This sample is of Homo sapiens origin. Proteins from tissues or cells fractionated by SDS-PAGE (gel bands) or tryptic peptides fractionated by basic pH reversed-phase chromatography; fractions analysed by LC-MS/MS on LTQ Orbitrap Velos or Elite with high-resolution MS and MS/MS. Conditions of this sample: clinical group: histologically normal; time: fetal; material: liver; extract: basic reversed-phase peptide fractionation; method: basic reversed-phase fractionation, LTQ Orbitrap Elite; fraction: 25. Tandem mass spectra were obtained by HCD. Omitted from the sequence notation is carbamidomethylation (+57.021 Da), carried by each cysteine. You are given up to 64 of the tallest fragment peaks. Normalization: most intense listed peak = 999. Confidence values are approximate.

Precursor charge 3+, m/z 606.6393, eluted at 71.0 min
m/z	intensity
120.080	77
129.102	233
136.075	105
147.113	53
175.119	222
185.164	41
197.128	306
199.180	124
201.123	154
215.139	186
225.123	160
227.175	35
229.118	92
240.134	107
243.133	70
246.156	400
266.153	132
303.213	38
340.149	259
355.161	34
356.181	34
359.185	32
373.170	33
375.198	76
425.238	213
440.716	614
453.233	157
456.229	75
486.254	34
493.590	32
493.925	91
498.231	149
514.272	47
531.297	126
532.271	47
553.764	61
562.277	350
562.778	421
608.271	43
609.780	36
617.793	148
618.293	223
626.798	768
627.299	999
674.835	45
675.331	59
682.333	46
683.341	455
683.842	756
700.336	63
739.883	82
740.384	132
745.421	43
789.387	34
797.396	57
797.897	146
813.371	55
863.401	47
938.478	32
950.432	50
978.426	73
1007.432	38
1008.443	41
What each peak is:
175.119	y1
246.156	y2
375.198	y3
531.297	y4
266.153	y4 2+
359.185	y6 2+
440.716	y7 2+
498.231	y8 2+
562.277	y9 2+
626.798	y10 2+
683.341	y11 2+
739.883	y12 2+
493.590	y12 3+
797.396	y13 2+
225.123	b2
340.149	b3
453.233	b4
938.478	b8
514.272	y4-NH3
700.336	y6-NH3
863.401	y7-NH3
978.426	y8-NH3
553.764	y9-NH3 2+
617.793	y10-H2O 2+
197.128	a2
425.238	a4
199.180	internal LI-CO
201.123	internal LD-CO
215.139	internal IE-CO
227.175	internal LI
229.118	internal LD
243.133	internal IE
355.161	internal EKD-H2O
373.170	internal EKD
486.254	internal IEKD
136.075	immonium Y
562.778	y9 2+ isotope
618.293	y10-H2O 2+ isotope
627.299	y10 2+ isotope
683.842	y11 2+ isotope
740.384	y12 2+ isotope
Likeliest peptide: (pyro)-QLDLIEKDYADREAR, confident, 99%
Modified residues: cyclisation to pyroglutamate on the N-terminus
Precursor error: +0.3 ppm
Explained intensity: 86%
Bond coverage: 12 of 14
Protein match: Fructosamine-3-kinase (FN3K, Q9H479)
Position in protein: 176-190
Protein's organism: Homo sapiens
Residues the ladder does not order: Q1-L2, A10-D11